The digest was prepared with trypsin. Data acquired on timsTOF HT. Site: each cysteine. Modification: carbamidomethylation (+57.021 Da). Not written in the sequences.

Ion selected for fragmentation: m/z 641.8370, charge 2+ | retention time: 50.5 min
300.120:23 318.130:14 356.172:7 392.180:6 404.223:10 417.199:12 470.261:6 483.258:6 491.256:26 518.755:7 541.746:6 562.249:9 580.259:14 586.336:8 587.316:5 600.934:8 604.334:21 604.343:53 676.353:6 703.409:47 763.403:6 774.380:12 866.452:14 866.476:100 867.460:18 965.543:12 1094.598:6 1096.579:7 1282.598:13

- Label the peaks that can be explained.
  {"y7": 866.476, "y5": 604.343, "y6": 703.409, "y4": 491.256, "b3-H2O": 300.120, "b5": 580.259, "b3": 318.130, "b4": 417.199, "y8": 965.543, "y3": 404.223, "b5-H2O": 562.249, "y5-H2O": 586.336, "int. EVY": 392.180, "y9": 1094.598, "y5-NH3": 587.316}

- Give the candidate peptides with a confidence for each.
  TSEVYVLSQTR
Conf.: firm, 99%

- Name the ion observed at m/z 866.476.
  The ion y7 accounts for m/z 866.476: the last 7 residues (YVLSQTR), charge 1+.

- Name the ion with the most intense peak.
  m/z 866.476, ion y7, the last 7 residues (YVLSQTR), charge 1+.

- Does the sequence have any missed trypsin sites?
  There are none.